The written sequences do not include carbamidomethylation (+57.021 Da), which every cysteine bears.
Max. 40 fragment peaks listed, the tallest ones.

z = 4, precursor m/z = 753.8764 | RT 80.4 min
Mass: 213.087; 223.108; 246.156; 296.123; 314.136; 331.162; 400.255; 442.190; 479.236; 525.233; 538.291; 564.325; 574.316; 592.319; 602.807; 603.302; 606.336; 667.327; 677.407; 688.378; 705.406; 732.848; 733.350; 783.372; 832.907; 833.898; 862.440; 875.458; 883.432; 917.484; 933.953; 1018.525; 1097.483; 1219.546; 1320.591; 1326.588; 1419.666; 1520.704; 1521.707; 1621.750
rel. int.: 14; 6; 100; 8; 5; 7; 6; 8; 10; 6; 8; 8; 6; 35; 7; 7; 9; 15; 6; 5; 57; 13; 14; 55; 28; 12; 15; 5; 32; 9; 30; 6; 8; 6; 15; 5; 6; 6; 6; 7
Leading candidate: VNAGHLIPDTQTTVTMEEGRPAYVADAR
Reliability: 0.99
Lower-ranked matches: -
PTMs: none; Calculated mass: 3011.4771 Da; Matched intensity: 81%; Cleavages seen: 15 of 27; Precursor neutral mass: 3011.476 Da
Assigned peaks: 213.087 is int(PD); 246.156 is y_2; 296.123 is int(PDT-H2O); 314.136 is int(PDT); 331.162 is int(TQT); 442.190 is int(PDTQ); 479.236 is b_5; 538.291 is y_10(2+); 564.325 is a_6; 592.319 is b_6; 602.807 is y_11(2+); 667.327 is y_12(2+); 677.407 is a_7; 688.378 is b_7-NH3; 705.406 is b_7; 732.848 is y_13(2+); 733.350 is y_13(2+)+i; 783.372 is y_14(2+); 832.907 is y_15(2+); 862.440 is y_8; 883.432 is y_16(2+); 917.484 is b_9; 933.953 is y_17(2+); 1018.525 is b_10

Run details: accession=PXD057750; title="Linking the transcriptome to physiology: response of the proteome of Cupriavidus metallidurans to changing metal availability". Sample origin: Cupriavidus metallidurans CH34. Sample details: medium: Tris-buffered mineral salt medium with sodium gluconate. Protease: trypsin. For these measurements the instrument was Orbitrap Exploris 480 and fragmentation was done by HCD.